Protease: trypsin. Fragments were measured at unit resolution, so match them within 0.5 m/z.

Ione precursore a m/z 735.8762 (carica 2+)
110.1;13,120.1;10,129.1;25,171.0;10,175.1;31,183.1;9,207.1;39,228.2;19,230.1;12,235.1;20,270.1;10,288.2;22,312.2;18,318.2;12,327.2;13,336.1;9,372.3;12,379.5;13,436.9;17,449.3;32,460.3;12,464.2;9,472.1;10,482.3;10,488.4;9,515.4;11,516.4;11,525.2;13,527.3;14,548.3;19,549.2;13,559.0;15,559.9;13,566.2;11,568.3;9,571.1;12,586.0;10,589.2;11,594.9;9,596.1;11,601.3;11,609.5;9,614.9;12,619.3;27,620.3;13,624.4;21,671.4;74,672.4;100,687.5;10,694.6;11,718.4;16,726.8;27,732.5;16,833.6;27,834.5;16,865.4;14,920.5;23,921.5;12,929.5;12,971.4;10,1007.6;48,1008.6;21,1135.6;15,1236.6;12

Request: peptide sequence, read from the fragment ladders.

In neutral form, the 2+ precursor at m/z 735.8762 has a mass of 1469.738 Da.

y fragments, read from the C-terminus, starting with one water and one proton (19.018):
y1 175.1: +156.1 = R
y2 312.2: +137.1 = H
y3 449.3: +137.1 = H
y4 548.3: +99.0 = V
y5 619.3: +71.0 = A
y6 732.5: +113.2 = L/I
y7 833.6: +101.1 = T
y8 920.5: +86.9 = S
y9 1007.6: +87.1 = S
y10 1135.6: +128.0 = K/Q
y11 1236.6: +101.0 = T
From the last y ion to the whole peptide (MH+): 234.1 = a gap, perhaps A + Y, or F + S, or H + P, or M(+15.99) + S

The b-ion series, read from the N-terminus, with a start of 1.007 (one proton):
b2 235.1: +234.1 = a gap, perhaps A + Y, or F + S, or H + P, or M(+15.99) + S
b3 336.1: +101.0 = T
b4 464.2: +128.1 = K/Q

Partial sequence: [gap 234.1]T(K/Q)SSTLAVHHR. Read L as L or I.

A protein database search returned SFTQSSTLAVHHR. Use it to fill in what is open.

234.1 = SF (calculated 234.100)
The peptide's calculated mass is 1469.738 Da.

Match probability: 0.99
Ion assignments: 110.1: immonium H | 120.1: immonium F | 175.1: y1 | 207.1: a2 | 235.1: b2 | 312.2: y2 | 318.2: b3-H2O | 336.1: b3 | 449.3: y3 | 464.2: b4 | 548.3: y4 | 568.3: y10++ | 601.3: y5-H2O | 619.3: y5 | 620.3: y5 M+1 | 726.8: prec-H2O++ | 732.5: y6 | 833.6: y7 | 834.5: y7 M+1 | 920.5: y8 | 921.5: y8 M+1 | 1007.6: y9 | 1008.6: y9 M+1 | 1135.6: y10 | 1236.6: y11